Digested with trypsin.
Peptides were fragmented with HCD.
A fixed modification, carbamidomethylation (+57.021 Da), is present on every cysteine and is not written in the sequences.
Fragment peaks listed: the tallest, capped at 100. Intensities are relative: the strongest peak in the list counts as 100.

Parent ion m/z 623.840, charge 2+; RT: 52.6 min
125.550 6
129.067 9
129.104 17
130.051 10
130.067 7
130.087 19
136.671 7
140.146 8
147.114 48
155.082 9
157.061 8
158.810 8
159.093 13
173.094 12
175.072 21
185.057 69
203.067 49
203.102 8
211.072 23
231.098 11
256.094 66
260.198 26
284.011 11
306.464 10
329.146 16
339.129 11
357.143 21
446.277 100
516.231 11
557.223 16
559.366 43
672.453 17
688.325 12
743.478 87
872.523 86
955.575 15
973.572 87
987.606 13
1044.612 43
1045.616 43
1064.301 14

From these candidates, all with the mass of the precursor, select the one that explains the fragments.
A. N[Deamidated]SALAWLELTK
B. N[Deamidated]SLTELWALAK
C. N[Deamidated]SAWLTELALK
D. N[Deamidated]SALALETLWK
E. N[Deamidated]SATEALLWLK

E

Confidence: 0.99
Ion assignments: [(129.10, "y1-H2O"), (130.09, "y1-NH3"), (147.11, "y1"), (155.08, "internal-AT-H2O"), (159.09, "W immonium"), (173.09, "internal-AT"), (175.07, "a2"), (185.06, "b2-H2O"), (203.07, "b2"), (203.10, "internal-TE-CO"), (231.10, "internal-TE"), (256.09, "b3-H2O"), (260.20, "y2"), (357.14, "b4-H2O"), (446.28, "y3"), (557.22, "b6-H2O"), (559.37, "y4"), (672.45, "y5"), (688.33, "b7"), (743.48, "y6"), (872.52, "y7"), (955.58, "y8-H2O"), (973.57, "y8"), (1044.61, "y9"), (1045.62, "y9 iso1")]